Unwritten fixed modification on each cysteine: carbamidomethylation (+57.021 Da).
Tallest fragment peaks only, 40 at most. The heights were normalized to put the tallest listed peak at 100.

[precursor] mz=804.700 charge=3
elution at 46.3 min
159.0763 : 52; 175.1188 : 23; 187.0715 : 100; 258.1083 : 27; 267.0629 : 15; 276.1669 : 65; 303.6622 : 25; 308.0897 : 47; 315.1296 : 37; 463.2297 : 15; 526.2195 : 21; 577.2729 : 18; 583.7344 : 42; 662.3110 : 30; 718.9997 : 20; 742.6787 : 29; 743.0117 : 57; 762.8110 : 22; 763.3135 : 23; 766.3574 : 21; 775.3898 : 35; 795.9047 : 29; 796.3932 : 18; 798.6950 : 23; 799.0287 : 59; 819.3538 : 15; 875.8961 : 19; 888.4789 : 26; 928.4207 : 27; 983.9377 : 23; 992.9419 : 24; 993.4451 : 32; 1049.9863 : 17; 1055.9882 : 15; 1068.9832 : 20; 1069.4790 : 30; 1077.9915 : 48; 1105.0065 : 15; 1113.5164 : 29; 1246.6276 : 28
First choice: DAAGLESQLQDTQELLQEETR with a calcium ion in place of two protons (+37.947 Da); the site is not settled - 0.90
Source protein: Myosin-10 (Myh10, Q61879)
Annotated peaks: 175.1188 [y1] | 276.1669 [y2] | 662.3110 [y5] | 775.3898 [y6] | 888.4789 [y7] | 1246.6276 [y10] | 928.4207 [y15^2] | 992.9419 [y16^2] | 1077.9915 [y18^2] | 718.9997 [y18^3] | 1113.5164 [y19^2] | 742.6787 [y19^3] | 766.3574 [y20^3] | 187.0715 [b2] | 258.1083 [b3] | 315.1296 [b4] | 875.8961 [y14-18^2] | 983.9377 [y16-18^2] | 1068.9832 [y18-18^2] | 1069.4790 [y18-17^2] | 1105.0065 [y19-17^2] | 159.0763 [a2] | 798.6950 [prec-18^3] | 799.0287 [prec-17^3] | 743.0117 [y19^3 isotope] | 993.4451 [y16^2 isotope]

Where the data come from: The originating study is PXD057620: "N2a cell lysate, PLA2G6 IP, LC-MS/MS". The sample was obtained from Mus musculus. Experimental condition: strain: N2a; material: cell lysate; treatment: PLA2G6 antibody pull-down; medium: DMEM with 10% fetal bovine serum; extract: co-immunoprecipitation, in-gel trypsin digest. Digestion enzyme: trypsin. MS instrument: Q Exactive | fragmentation: HCD.